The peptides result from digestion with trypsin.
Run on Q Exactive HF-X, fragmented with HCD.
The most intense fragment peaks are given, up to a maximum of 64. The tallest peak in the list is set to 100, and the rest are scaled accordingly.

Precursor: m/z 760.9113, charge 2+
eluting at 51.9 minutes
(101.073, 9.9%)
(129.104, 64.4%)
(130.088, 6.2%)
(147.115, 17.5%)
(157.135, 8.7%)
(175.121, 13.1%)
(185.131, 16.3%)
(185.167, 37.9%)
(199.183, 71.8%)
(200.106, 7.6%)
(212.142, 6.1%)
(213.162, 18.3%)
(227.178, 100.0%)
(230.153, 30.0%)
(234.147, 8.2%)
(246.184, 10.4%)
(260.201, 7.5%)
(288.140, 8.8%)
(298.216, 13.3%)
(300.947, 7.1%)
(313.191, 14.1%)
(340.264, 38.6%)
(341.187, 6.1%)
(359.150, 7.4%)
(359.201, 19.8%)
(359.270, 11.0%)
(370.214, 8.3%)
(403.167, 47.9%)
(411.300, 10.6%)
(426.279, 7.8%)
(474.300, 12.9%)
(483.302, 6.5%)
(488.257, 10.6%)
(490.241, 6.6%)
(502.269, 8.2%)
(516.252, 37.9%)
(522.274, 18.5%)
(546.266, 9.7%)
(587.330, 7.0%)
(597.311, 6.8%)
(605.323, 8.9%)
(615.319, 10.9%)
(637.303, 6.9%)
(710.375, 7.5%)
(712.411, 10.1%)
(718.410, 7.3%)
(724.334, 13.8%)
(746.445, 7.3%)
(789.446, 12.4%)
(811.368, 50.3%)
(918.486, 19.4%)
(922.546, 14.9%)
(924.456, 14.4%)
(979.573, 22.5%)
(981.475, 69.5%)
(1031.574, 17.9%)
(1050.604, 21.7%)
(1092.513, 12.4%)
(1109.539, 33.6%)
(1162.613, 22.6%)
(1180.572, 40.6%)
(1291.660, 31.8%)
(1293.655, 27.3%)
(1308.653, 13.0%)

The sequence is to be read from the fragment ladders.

In neutral form, the 2+ precursor at m/z 760.9113 has a mass of 1519.808 Da.

Beginning at water plus a proton (19.018), read the y ions from the C-terminus:
y1 147.115: +128.097 = K
y2 260.201: +113.086 = L/I
y(n) 605.323: +345.122 = a gap that this step does not resolve
y(n) 718.410: +113.087 = L/I
y(n) 789.446: +71.036 = A
y(n) 918.486: +129.040 = E
y(n) 1031.574: +113.088 = L/I
y(n) 1162.613: +131.039 = M
y(n) 1291.660: +129.047 = E
What is left from the last y ion to MH+: 229.16 = a gap, perhaps K + T

b series read N-terminus first; origin at a proton (1.007):
b2 230.153: +229.146 = a gap, perhaps K + T
b3 359.201: +129.048 = E
b4 490.241: +131.040 = M

These singly charged ions give only part of the sequence: [229.146]EMLEAL[345.122]LK. Leu and Ile weigh the same, so both are written L.

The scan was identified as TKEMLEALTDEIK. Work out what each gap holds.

229.146: TK, 229.143 by calculation
345.122: TDE, 345.117 by calculation
The peptide's calculated mass is 1519.780 Da.

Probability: 99%
Interpreted peaks: 147.115 = y1, 260.201 = y2, 605.323 = y5, 718.410 = y6, 789.446 = y7, 918.486 = y8, 1031.574 = y9, 1162.613 = y10, 1291.660 = y11, 710.375 = y12^2, 230.153 = b2, 359.201 = b3, 490.241 = b4, 129.104 = y1-H2O, 130.088 = y1-NH3, 212.142 = b2-H2O, 341.187 = b3-H2O
Looks chimeric with: IILAQGISSDAFER (2+), giving 175.121 = y1, 227.178 = b2, 340.264 = b3, 411.300 = b4, 522.274 = y4, 637.303 = y5, 724.334 = y6, 811.368 = y7, 924.456 = y8, 981.475 = y9, 1109.539 = y10, 1180.572 = y11, 1293.655 = y12